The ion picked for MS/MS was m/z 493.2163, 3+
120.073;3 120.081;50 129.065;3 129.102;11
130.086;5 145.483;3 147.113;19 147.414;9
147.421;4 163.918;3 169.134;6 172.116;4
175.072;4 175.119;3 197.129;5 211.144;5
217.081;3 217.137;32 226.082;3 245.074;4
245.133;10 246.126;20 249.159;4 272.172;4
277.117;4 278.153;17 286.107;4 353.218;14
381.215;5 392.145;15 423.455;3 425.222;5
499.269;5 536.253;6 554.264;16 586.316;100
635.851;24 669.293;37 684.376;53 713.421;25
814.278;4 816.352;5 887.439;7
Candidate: MISSENFDEFMK
Confidence: 0.99
Theoretical neutral mass: 1476.6265 Da
Precursor error: +0.4 ppm
Share of listed intensity explained: 40%
Protein match: Fatty acid-binding protein, muscle (LOC113493519, A0A7E5VGA5)
Species: Trichoplusia ni
Interpreted peaks:
y1	147.11
y2	278.15
y3	425.22
y4	554.26
y5	669.29
y6	816.35
b2	245.13
y1-18	129.10
y1-17	130.09
y4-18	536.25
a2	217.14
int FDE	392.15
immonium F	120.08

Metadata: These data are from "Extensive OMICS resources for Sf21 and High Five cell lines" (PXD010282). Species listed for the study: Spodoptera frugiperda and Trichoplusia ni. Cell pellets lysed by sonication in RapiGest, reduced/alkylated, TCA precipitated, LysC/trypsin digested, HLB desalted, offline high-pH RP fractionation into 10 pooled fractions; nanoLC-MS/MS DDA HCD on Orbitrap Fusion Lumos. The sample: strain: High Five; material: cells; extract: tryptic peptides, high pH reversed-phase prefractionated; method: MaxQuant Andromeda peak list, HCD FTMS. The enzyme used for digestion was trypsin. Fragments with a clear isotope pattern were recalculated as singly charged ions.